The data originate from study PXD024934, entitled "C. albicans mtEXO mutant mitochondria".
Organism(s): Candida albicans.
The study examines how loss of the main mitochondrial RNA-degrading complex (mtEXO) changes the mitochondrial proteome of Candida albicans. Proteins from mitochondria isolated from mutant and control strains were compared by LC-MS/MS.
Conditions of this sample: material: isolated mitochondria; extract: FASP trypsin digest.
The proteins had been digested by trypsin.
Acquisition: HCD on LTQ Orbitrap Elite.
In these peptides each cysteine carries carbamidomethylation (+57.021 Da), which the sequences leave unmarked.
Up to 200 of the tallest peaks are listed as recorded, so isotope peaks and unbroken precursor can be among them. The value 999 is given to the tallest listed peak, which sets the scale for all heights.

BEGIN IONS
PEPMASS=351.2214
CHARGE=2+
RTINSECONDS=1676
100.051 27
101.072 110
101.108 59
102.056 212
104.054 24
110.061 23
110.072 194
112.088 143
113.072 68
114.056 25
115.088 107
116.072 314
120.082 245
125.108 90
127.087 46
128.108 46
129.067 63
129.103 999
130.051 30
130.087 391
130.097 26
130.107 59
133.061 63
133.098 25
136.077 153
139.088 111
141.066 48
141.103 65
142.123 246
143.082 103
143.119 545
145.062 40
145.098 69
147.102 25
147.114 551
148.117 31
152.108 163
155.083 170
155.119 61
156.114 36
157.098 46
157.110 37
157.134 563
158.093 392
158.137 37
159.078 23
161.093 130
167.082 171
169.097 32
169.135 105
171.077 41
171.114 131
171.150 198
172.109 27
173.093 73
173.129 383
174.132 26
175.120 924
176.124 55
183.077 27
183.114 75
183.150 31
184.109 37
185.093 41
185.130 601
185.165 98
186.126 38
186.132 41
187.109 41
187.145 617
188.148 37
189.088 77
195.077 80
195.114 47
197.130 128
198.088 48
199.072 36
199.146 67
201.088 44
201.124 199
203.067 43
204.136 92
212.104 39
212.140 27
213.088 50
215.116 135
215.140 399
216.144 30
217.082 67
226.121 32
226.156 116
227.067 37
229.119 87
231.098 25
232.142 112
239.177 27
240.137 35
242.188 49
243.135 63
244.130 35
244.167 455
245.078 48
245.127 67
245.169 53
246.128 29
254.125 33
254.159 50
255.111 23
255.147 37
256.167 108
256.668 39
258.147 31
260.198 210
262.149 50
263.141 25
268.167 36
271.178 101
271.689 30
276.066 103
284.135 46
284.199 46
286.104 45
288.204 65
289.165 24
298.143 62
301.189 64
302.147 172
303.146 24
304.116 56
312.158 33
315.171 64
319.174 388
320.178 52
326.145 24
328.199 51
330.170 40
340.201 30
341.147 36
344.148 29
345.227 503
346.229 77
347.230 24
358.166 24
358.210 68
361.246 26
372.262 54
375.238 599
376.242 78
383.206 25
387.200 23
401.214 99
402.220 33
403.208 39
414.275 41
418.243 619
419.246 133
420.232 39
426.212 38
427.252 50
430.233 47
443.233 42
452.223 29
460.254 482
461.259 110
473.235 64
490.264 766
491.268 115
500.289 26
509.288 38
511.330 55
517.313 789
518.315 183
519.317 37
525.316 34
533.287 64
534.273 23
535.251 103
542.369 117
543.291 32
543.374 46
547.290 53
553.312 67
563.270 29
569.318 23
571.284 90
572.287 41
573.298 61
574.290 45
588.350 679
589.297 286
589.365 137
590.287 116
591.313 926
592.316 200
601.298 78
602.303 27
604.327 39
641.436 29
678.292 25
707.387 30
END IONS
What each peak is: y1 +R = 175.120; y2 +S = 262.149; y3 +G = 319.174; y4 +V = 418.243; y5 +V = 517.313; y6 +A = 588.350; b2 +IA = 185.130; b3 +V = 284.199; y1-H2O = 157.110; y1-NH3 = 158.093; y2-NH3 = 245.127; y3-NH3 = 302.147; y4-NH3 = 401.214; y5-NH3 = 500.289; a2 = 157.134; internal VGS-H2O = 226.121; internal VGS = 244.130; internal VVG = 256.167; immonium R-NH3 = 112.088; a2 iso1 = 158.137; y1 iso1 = 176.124; b2 iso1 = 186.132; y3 iso1 = 320.178; y4-NH3 iso1 = 402.220; y4 iso1 = 419.246; y5 iso1 = 518.315; y5 iso2 = 519.317
First choice: IAVVGSR - high
Modified residues: none
Formula: C30H56N10O9
Calculated monoisotopic mass: 700.4232 Da
Precursor error: +7.2 ppm
Explained intensity: 26%
Bonds covered: 6 of 6
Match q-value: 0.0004
Taxon: Candida albicans
Measured neutral mass: 700.428 Da
Order not fixed by the main ion series: none